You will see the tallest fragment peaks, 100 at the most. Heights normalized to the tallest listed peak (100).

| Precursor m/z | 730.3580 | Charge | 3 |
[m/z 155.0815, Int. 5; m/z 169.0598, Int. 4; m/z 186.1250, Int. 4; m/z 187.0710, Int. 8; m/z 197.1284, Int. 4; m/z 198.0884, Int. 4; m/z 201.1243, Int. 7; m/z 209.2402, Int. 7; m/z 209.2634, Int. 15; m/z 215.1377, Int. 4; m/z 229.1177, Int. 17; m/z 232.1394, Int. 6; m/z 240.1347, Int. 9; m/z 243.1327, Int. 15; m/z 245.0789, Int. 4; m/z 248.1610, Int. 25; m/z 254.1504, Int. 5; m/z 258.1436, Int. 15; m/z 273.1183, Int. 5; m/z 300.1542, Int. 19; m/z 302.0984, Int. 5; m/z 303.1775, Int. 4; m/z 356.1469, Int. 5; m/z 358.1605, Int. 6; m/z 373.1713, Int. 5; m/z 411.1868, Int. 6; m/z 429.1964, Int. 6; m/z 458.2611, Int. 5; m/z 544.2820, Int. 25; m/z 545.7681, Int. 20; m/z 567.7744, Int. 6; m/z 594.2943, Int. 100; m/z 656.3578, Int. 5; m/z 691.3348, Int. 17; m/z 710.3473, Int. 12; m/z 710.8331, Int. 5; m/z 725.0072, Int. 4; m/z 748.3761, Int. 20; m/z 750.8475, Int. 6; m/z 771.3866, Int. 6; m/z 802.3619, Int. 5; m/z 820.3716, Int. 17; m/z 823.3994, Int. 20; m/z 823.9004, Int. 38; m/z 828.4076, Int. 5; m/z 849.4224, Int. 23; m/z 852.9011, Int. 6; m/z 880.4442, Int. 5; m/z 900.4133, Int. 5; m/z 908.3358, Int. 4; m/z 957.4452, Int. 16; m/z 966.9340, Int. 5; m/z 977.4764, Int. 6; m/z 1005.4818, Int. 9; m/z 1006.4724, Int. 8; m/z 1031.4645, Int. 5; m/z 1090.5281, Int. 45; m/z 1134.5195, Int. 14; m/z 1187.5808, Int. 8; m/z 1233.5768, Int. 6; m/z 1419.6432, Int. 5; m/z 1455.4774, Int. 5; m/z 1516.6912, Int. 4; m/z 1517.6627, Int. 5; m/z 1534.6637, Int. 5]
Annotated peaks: 248.1610 -> y2, 691.3348 -> y6, 820.3716 -> y7, 1005.4818 -> y9, 1134.5195 -> y10, 567.7744 -> y10 2+, 1233.5768 -> y11, 1419.6432 -> y13, 710.3473 -> y13 2+, 258.1436 -> b2, 373.1713 -> b3, 656.3578 -> b6, 802.3619 -> y7-H2O, 1516.6912 -> y14-NH3, 957.4452 -> y18-H2O 2+, 240.1347 -> b2-H2O, 356.1469 -> b3-NH3, 300.1542 -> int DIA, 358.1605 -> int EDI, 429.1964 -> int EDIA
Possible peptides:
1) KEDIAVNGEVEGKEGEQETK (prob. 0.99)
Modifications: none | Formula: C90H149N25O38 | Calculated mass: 2188.0495 Da | Matched intensity: 29% | Bond coverage: 10 of 19 | From protein: Neurofilament medium polypeptide (NEFM, A0ABI7YX24) | Location: 743-762

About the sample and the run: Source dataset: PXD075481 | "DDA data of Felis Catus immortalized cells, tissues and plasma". Sample organism: Felis catus. Tissue homogenized in 8 M urea, reduced (TCEP), alkylated (iodoacetamide), trypsin digested, C18 cleaned; nanoLC DDA on Q Exactive HF, mostly 4 h gradients, three replicate runs per tissue. The sample: material: brain tissue; health: healthy. Proteins were digested with trypsin. For these measurements the instrument was Q Exactive HF and fragmentation was done by HCD.